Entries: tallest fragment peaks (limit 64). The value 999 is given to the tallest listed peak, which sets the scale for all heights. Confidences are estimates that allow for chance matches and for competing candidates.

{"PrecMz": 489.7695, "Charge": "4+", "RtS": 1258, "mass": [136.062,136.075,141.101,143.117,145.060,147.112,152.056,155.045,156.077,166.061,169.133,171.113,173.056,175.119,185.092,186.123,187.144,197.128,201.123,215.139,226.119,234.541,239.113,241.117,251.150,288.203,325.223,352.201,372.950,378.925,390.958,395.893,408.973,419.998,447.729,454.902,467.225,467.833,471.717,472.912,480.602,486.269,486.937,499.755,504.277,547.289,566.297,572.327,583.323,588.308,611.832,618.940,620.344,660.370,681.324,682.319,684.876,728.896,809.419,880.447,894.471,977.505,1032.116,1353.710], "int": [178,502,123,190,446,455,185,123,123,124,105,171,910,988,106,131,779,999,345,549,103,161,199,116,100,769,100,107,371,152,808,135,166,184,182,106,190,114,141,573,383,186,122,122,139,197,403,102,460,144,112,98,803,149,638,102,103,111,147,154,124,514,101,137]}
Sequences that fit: {"(+43.01)-EITIHTKLPAKDVYER": "99%"}
Matched intensity: 30%; Cleavages seen: 10 of 15; Protein: Podocalyxin (PODXL, O00592); Taxon: Homo sapiens; Neutral mass: 1955.049 Da; Stretches of unproven order: I2-I4, T6-L8, Y14-E15
Identified fragments: [(136.08, "Imm-Y"), (145.06, "a1"), (173.06, "b1"), (175.12, "y1"), (352.20, "int(TIH)"), (467.23, "y3"), (486.27, "y12^3"), (566.30, "y4"), (660.37, "y11^2"), (681.32, "y5"), (728.90, "y12^2"), (809.42, "y6"), (880.45, "y7"), (977.51, "y8")]

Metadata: Sampled organism(s): Homo sapiens. Recorded for this sample: material: lung tissue; clinical group: adjacent non-tumor lung; method: label-free LC-MS/MS, Q Exactive, basic reversed-phase fractionation; fraction: bRPLC fraction 05. Digest: trypsin. MS/MS fragmentation: HCD.